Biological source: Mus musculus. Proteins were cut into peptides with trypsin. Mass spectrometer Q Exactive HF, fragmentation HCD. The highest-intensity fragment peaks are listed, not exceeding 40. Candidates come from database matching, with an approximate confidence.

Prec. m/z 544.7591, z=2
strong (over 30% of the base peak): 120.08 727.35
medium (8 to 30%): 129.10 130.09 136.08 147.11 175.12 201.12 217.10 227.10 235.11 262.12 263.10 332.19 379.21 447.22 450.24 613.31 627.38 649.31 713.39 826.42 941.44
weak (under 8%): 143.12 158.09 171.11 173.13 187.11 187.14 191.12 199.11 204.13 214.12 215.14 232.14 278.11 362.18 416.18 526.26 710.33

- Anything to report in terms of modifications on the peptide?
  No, nothing to report.

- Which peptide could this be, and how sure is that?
  - FDVNYAFGR | 99%

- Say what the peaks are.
  120.08 imm(F), 136.08 imm(Y), 158.09 y1-NH3, 175.12 y1, 214.12 internal VN, 232.14 y2, 235.11 a2, 263.10 b2, 278.11 internal NY, 379.21 y3, 450.24 y4, 613.31 y5, 710.33 y6-NH3, 727.35 y6, 826.42 y7, 941.44 y8

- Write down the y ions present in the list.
  y1, y2, y3, y4, y5, y6, y7 and y8.

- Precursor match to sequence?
  theoretical_mz=544.7616; error=-4.6 ppm.

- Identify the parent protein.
  E3 ubiquitin-protein ligase HACE1 (Hace1, Q3U0D9), residues 55 to 63.